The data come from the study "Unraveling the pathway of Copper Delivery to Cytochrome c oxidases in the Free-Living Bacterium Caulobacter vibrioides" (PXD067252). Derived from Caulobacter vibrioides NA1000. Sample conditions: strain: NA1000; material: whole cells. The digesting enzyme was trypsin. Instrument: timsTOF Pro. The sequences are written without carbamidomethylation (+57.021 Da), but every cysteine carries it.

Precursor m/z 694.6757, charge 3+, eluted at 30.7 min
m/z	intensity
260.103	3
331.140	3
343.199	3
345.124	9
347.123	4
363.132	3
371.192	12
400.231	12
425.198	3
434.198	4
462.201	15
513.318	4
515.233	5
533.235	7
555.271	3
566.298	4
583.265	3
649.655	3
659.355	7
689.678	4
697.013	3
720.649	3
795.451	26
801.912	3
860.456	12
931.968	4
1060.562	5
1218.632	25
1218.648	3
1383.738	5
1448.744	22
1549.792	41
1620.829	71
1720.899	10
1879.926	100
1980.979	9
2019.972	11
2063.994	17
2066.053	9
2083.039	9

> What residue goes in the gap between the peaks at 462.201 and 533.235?
The observed gap, 71.034, agrees with the residue mass of alanine (A), 71.037.

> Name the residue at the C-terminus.
R = arginine.

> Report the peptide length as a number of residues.
20 residues.

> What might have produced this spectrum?
TTCVATMVSAGHAPNALPQR (prob. 0.99)

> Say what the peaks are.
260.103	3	unassigned
331.140	3	unassigned
343.199	3	unassigned
345.124	9	b3-H2O
347.123	4	unassigned
363.132	3	b3
371.192	12	unassigned
400.231	12	y3
425.198	3	unassigned
434.198	4	unassigned
462.201	15	b4
513.318	4	y4
515.233	5	b5-H2O
533.235	7	b5
555.271	3	unassigned
566.298	4	y11++
583.265	3	unassigned
649.655	3	unassigned
659.355	7	y13++
689.678	4	unassigned
697.013	3	unassigned
720.649	3	unassigned
795.451	26	y7
801.912	3	y16-H2O++
860.456	12	y17++
931.968	4	y18-NH3++
1060.562	5	y10
1218.632	25	y12
1218.648	3	unassigned
1383.738	5	unassigned
1448.744	22	y14
1549.792	41	y15
1620.829	71	y16
1720.899	10	unassigned
1879.926	100	y18
1980.979	9	y19
2019.972	11	unassigned
2063.994	17	unassigned
2066.053	9	unassigned
2083.039	9	unassigned

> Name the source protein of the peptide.
N-acyl-L-amino acid amidohydrolase (CCNA_03347, A0A0H3CEN1), residues 320 to 339.

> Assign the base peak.
The peak at m/z 1879.926 belongs to y18, i.e. the last 18 residues (CVATMVSAGHAPNALPQR), charge 1+.